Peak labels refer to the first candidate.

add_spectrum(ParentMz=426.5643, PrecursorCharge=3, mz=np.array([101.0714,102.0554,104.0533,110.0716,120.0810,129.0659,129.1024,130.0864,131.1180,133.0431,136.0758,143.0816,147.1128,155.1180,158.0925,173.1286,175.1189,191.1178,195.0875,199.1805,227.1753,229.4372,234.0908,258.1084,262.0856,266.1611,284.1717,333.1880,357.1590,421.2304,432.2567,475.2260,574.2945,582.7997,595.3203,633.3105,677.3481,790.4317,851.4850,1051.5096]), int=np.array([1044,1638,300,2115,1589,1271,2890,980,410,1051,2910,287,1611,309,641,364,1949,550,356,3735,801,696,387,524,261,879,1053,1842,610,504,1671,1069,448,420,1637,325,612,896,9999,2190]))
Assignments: {"imm. Q": 101.0714, "imm. H": 110.0716, "y1-18": 129.1024, "y1-17": 130.0864, "imm. C(cam)": 133.0431, "y1": 147.1128, "a2": 199.1805, "b2": 227.1753, "y2-18": 266.1611, "y2": 284.1717, "y3": 421.2304, "y9(2+)": 582.7997, "y5": 677.3481, "y6": 790.4317, "y8": 1051.5096}
Best hit: LLC[Carbamidomethyl]TIQQHHK, probability 99%
Matched intensity: 39%; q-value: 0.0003; From protein: Gem-associated protein 5 (Gemin5, Q8BX17); Species: Mus musculus; Measured neutral mass: 1276.671 Da; Order not shown by the fragments: C3-T4

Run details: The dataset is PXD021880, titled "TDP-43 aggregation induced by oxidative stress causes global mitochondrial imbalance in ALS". The sample derives from Mus musculus. Digested with trypsin. The instrument used was Q Exactive HF. The peak lists were processed by MaxQuant, which moves fragments of known charge to their 1+ m/z.